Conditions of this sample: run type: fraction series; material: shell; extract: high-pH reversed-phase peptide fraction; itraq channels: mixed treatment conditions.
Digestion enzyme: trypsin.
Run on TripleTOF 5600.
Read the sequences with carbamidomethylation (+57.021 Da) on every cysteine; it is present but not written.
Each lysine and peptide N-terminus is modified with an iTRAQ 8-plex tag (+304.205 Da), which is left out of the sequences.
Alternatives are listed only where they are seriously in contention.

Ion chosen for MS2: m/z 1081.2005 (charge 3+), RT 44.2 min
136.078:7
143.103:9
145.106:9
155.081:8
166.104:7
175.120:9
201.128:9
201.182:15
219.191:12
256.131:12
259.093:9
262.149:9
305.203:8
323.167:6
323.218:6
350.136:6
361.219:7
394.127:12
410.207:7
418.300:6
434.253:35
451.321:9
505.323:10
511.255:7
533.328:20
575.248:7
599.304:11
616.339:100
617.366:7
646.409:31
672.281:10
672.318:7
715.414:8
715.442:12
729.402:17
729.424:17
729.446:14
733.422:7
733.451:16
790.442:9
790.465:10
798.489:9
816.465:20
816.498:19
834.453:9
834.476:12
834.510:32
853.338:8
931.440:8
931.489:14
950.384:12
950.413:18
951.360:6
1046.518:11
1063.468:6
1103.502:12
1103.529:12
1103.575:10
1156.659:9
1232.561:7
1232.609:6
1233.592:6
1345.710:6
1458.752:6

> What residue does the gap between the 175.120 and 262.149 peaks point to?
They sit 87.029 apart, and that matches serine (S) (residue mass 87.032).

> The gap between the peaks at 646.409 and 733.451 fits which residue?
Observed 87.042, residue mass 87.032, matched to serine (S).

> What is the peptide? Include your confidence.
* EVISTPPGASFDYDLLEGDSDIPGTVSR [very strong]

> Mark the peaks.
- y1, 175.120
- y2, 262.149
- y3, 361.219
- y6, 616.339
- y7, 729.424
- y9, 931.489
- y10, 1046.518
- y11, 1103.529
- y12, 1232.561
- y13, 1345.710
- y14, 1458.752
- b1, 434.253
- b2, 533.328
- b3, 646.409
- b4, 733.451
- b5, 834.476
- b9, 1156.659
- y6-NH3, 599.304
- b4-H2O, 715.442
- b5-H2O, 816.465
- a2, 505.323
- int(PG), 155.081
- int(IS), 201.128
- int(PGT), 256.131
- int(PPGA), 323.167
- int(SFD), 350.136
- int(DYD), 394.127
- int(PPGAS), 410.207
- int(PGASFD), 575.248
- immonium Y, 136.078

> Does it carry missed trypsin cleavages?
Count: 0.

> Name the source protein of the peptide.
Protein kinase domain-containing protein (Ahy_A06g030454, A0A445CW92), residues 4 to 31; it is shared, with other genes numbering 1.

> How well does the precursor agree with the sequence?
A theoretical m/z of 1081.2066 puts the error at -5.7 ppm.

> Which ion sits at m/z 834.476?
For m/z 834.476, the assignment is b5: the first 5 residues (EVIST), charge 1+.